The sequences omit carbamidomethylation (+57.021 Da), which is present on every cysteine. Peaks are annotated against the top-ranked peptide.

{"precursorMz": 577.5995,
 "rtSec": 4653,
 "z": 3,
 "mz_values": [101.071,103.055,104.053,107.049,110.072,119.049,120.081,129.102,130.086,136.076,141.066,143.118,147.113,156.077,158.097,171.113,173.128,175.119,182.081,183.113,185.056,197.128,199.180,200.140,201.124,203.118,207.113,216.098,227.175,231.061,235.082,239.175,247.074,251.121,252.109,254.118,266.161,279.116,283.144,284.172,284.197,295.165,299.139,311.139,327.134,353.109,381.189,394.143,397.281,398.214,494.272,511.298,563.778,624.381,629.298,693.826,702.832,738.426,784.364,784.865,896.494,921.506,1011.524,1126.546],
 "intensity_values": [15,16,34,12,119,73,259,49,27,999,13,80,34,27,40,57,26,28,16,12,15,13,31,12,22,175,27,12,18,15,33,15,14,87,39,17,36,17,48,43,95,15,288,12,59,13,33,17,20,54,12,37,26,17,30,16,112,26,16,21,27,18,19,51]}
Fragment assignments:
mz,ion
136.08,immonium Y
299.14,a2
120.08,immonium F
110.07,immonium H
702.83,y12(2+)
251.12,int(FM-CO)
327.13,b2
398.21,y3
1126.55,y10
129.10,y1-H2O
283.14,int(YF-CO)
284.17,y2
252.11,int(NH)
511.30,y4
266.16,y2-H2O
147.11,y1
104.05,immonium M
381.19,y3-NH3
199.18,int(LL-CO)
629.30,y11(2+)
130.09,y1-NH3
896.49,y8
563.78,y10(2+)
738.43,y6
784.87,y13(2+) 13C
1011.52,y9
227.18,int(LL)
279.12,int(FM)
394.14,int(FMD)
624.38,y5
784.36,y13(2+)
693.83,y12-H2O(2+)
231.06,int(DD)
247.07,int(MD)
311.14,int(YF)
494.27,y4-NH3
216.10,int(TN)
What it could be:
  YYFMDDGTNLLNHK	99%
PTMs: none; Elemental formula: C78H111N19O24S; Monoisotopic mass: 1729.7770 Da; Precursor error: -0.2 ppm; Explained intensity: 75%; Organism: Brugia malayi; Precursor neutral mass: 1729.777 Da

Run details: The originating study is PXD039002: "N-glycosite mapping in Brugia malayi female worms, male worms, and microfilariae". The biological source of the sample is Brugia malayi. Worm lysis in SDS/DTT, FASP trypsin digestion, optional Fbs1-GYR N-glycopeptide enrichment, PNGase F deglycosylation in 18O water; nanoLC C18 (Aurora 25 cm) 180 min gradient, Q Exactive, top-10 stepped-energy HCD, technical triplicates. Enzyme used for proteolysis: trypsin. Instrument: Q Exactive, HCD.